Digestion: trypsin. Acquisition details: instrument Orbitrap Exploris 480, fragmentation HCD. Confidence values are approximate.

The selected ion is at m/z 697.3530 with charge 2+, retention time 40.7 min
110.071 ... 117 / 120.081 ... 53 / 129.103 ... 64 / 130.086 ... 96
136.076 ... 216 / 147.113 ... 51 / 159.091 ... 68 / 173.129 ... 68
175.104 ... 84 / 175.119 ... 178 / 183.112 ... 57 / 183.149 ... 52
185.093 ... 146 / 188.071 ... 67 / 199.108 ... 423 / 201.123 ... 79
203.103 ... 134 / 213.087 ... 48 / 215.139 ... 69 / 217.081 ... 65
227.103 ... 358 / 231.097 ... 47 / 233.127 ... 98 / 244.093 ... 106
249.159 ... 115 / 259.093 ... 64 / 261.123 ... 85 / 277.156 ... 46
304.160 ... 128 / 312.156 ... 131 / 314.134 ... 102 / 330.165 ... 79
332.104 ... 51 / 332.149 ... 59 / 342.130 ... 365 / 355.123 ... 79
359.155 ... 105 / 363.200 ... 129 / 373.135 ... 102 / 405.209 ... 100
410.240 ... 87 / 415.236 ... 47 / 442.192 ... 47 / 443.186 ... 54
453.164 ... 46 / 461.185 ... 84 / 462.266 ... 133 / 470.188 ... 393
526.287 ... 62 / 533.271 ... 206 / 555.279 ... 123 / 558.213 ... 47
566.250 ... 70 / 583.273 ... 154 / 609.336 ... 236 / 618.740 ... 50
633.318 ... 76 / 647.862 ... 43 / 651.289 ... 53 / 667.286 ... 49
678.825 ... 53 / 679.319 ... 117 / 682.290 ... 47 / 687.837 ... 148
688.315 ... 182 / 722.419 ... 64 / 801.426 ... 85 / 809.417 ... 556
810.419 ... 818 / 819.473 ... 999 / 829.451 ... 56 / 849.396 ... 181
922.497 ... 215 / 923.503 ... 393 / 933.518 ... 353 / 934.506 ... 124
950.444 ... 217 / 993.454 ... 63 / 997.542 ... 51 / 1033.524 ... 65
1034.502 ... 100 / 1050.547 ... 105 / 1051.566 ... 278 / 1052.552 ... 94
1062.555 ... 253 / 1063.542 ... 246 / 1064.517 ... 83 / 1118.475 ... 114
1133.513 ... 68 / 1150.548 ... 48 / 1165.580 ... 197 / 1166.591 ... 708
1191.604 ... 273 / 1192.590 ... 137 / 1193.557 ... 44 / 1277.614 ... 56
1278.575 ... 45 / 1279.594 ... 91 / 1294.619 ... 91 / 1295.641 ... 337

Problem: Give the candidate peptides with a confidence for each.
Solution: TTEENPIFVTSR (prob. 0.99)

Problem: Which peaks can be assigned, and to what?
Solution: immonium F 120.081, y1 175.119, b2-H2O 185.093, b2 203.103, b3-H2O 314.134, b3 332.149, internal-EEN-H2O 355.123, y3 363.200, internal-EEN 373.135, y7^2 410.240, b4 461.185, y4 462.266, internal-EENP 470.188, b5-NH3 558.213, y5 609.336, y6 722.419, y7 819.473, y8 933.518, y9 1062.555, y10 1191.604